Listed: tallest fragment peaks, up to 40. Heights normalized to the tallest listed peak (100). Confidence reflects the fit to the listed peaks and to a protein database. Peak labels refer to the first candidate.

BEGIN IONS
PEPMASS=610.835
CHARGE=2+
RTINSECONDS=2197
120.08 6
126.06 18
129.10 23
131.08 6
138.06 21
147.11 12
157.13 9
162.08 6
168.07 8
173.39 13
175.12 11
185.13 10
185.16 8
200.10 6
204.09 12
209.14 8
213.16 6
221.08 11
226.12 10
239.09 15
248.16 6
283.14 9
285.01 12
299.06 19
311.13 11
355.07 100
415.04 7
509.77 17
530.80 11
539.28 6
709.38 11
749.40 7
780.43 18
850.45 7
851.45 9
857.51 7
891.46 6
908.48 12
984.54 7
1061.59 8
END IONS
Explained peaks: 129.10 (y1-H2O) | 147.11 (y1) | 157.13 (a2) | 185.13 (b2) | 200.10 (AAG internal) | 248.16 (y2) | 509.77 (y10-H2O++) | 539.28 (y5) | 709.38 (y7) | 780.43 (y8) | 891.46 (y9-NH3) | 908.48 (y9)
Ranking:
  LAQQAVAAGYTK, 99%
Calculated mass: 1219.6561 Da
Share of listed intensity explained: 27%
Backbone bonds with an ion: 7 of 11
Measured neutral mass: 1219.655 Da

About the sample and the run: Label-free metaproteomics of stool microbes from healthy volunteers and ulcerative colitis patients, run in parallel with 16S rRNA sequencing, to find proteins differing between the groups. A subset of samples was also enriched with a biotinylated fluorophosphonate probe to profile active serine hydrolases. Sample details: organism: human gut microbiota; material: fecal microbes (stool). Proteolysis: trypsin. Instrument and fragmentation method: Orbitrap Fusion, HCD.